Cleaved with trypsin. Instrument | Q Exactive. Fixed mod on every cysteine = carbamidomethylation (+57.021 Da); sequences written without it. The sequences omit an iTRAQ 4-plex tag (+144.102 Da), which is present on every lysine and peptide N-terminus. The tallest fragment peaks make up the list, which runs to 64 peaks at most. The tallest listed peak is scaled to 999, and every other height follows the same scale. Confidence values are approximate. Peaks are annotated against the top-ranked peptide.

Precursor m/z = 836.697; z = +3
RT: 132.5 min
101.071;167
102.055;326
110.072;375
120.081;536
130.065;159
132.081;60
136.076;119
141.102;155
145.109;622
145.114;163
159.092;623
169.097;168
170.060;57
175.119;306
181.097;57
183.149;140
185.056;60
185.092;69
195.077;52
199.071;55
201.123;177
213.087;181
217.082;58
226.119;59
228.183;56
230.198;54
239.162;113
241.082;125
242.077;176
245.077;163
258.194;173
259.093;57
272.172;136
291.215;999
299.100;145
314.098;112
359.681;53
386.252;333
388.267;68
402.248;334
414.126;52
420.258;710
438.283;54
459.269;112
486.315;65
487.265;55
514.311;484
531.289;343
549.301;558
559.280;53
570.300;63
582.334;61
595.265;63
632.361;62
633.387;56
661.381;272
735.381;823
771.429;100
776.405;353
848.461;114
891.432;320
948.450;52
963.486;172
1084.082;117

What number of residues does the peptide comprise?
Number of residues: 18.

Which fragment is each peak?
101.071 is imm(Q), 102.055 is imm(E), 120.081 is imm(F), 145.109 is whole tag, 159.092 is imm(W), 217.082 is DE-CO internal, 230.198 is a1, 241.082 is EE-H2O internal, 245.077 is DE internal, 258.194 is b1, 259.093 is EE internal, 291.215 is y1, 359.681 is y4-NH3^2+, 386.252 is b2, 402.248 is y2-H2O, 420.258 is y2, 486.315 is a3, 514.311 is b3, 531.289 is y3-H2O, 549.301 is y3, 633.387 is a4, 661.381 is b4, 735.381 is y4, 776.405 is b5, 848.461 is y5, 891.432 is b6, 948.450 is b7, 963.486 is y6

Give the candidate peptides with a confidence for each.
IQQFDDGGS[Phospho]DEEDIWEEK
Match confidence: 99%

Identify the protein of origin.
Serine/threonine-protein phosphatase 6 regulatory subunit 3 (Ppp6r3, Q922D4), residues 580 to 597.

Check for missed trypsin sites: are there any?
Zero missed sites.

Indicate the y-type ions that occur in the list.
y1, y2, y3, y4, y5 and y6.